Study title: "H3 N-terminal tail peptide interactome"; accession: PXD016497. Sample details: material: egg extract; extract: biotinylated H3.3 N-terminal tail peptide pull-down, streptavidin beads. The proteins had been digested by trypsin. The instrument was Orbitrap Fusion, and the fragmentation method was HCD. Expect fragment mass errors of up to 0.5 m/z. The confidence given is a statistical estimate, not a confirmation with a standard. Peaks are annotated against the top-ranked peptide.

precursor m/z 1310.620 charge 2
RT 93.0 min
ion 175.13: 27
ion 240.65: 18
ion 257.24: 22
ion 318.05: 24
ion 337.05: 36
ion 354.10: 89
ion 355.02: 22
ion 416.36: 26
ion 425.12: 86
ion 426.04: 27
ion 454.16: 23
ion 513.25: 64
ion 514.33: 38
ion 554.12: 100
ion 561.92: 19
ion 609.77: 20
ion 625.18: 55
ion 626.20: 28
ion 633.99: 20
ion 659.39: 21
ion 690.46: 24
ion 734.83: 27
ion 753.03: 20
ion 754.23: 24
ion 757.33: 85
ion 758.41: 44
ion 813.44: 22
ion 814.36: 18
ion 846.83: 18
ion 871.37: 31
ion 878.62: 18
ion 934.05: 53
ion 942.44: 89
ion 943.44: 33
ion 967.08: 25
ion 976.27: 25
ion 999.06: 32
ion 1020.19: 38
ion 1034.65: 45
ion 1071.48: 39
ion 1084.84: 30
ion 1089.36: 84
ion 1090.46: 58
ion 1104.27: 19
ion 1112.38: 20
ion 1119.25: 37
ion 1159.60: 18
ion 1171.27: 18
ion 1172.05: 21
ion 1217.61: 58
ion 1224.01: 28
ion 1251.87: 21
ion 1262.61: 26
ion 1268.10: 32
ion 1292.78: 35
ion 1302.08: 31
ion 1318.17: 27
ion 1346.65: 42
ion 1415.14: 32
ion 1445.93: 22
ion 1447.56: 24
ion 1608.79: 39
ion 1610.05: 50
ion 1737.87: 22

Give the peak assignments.
  175.13 y1 +R
  416.36 y4 +AAV
  513.25 y5 +P
  757.33 y7 +PF
  871.37 y8 +N
  942.44 y9 +A
  1217.61 y11 +KF
  609.77 y11^2
  1346.65 y12 +E
  1608.79 y14 +YV
  1737.87 y15 +E
  934.05 y16^2 +E
  354.10 b3 +(-17.03)-QNQ
  425.12 b4 +A
  554.12 b5 +E
  625.18 b6 +A
  754.23 b7 +E
  1071.48 y10-H2O
  337.05 b3-NH3
  1089.36 y10 or y19-H2O^2
  355.02 b3+i
  426.04 b4+i
  626.20 b6+i
  758.41 y7+i
  943.44 y9+i

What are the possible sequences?
(-17.03)-QNQAEAEEEYVEKFANPFPAAVR
Confidence: very high, 99%